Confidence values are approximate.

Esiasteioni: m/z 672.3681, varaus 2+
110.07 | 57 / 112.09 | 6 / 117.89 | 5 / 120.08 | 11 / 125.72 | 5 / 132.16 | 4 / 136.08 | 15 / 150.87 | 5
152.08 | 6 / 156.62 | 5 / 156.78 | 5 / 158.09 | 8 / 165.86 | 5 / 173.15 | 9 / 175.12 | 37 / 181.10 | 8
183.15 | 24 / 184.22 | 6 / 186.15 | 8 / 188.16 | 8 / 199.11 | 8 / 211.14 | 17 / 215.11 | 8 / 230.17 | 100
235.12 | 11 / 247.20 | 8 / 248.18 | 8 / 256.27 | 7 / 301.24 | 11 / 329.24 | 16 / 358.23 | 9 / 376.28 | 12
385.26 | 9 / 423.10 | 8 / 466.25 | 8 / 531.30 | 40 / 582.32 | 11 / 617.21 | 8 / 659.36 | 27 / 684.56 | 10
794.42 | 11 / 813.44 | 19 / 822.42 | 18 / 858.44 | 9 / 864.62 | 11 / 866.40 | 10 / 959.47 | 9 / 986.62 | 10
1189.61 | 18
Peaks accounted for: whole tag = 230.17 | imm(H) = 110.07 | b3 = 531.30 | y1 = 175.12 | b4 = 659.36 | y6 = 813.44 | b5 = 822.42 | b1 = 329.24 | imm(Y) = 136.08 | a1 = 301.24 | a5 = 794.42 | b6 = 959.47 | y3 = 385.26 | y1-NH3 = 158.09 | imm(R-NH3) = 112.09
Sequence: [TMT6plex]-VSDQYHPIR [98%]
Modified residues: a TMT 6/10/11-plex tag on the N-terminus; Theoretical neutral mass: 1342.7196 Da; Error: +1.5 ppm; Share of listed intensity explained: 56%; Cleavages seen: 6 of 8; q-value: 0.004; Taxon: Pisum sativum; Neutral mass: 1342.722 Da; Order not shown by the fragments: S2-D3, P7-I8

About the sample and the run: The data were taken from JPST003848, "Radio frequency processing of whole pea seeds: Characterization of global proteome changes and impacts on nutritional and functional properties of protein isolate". This one is from Lathyrus oleraceus subsp. oleraceus. Digestion enzyme: trypsin. The measurements used Q Exactive as the mass spectrometer and HCD for fragmentation.